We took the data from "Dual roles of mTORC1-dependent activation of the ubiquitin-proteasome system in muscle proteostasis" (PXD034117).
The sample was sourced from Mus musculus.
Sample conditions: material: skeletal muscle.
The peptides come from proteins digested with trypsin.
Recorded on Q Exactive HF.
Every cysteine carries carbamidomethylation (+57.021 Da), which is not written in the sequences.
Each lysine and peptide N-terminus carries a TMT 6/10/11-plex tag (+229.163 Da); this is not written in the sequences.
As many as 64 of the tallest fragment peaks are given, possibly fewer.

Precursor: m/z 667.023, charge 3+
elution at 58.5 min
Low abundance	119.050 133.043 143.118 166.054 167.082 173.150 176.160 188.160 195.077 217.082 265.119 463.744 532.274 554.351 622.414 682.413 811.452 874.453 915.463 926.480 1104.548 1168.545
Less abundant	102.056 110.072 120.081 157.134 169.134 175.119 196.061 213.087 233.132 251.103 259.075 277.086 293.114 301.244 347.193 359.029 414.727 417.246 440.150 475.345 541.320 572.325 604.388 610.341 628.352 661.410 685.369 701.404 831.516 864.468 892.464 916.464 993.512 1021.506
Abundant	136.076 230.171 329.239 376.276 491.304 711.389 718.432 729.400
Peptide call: VPDSTYEM(ox)IGGLDK [very high]
Modified residues: oxidation on M8; Elemental formula: C82[13C]8H145N17[15N]2O29S; Calculated monoisotopic mass: 1998.0385 Da; Matched intensity: 80%; Backbone bonds with an ion: 12 of 13; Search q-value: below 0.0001; Precursor neutral mass: 1998.047 Da; Order taken from the database: P2-D3
What each peak is: 102.056 = imm. E | 136.076 = imm. Y | 213.087 = internal-PD | 230.171 = whole tag | 259.075 = internal-EM(ox)-H2O | 265.119 = internal-TY | 277.086 = internal-EM(ox) | 293.114 = internal-YE | 301.244 = a1 | 329.239 = b1 | 376.276 = y1 | 440.150 = internal-YEM(ox) | 491.304 = y2 | 541.320 = b3 | 604.388 = y3 | 610.341 = b4-H2O | 628.352 = b4 | 661.410 = y4 | 701.404 = y5-NH3 | 711.389 = b5-H2O | 718.432 = y5 | 729.400 = b5 | 831.516 = y6 | 864.468 = a6 | 874.453 = b6-H2O | 892.464 = b6 | 993.512 = a7 | 1021.506 = b7 | 1104.548 = b8-CH4SO | 1168.545 = b8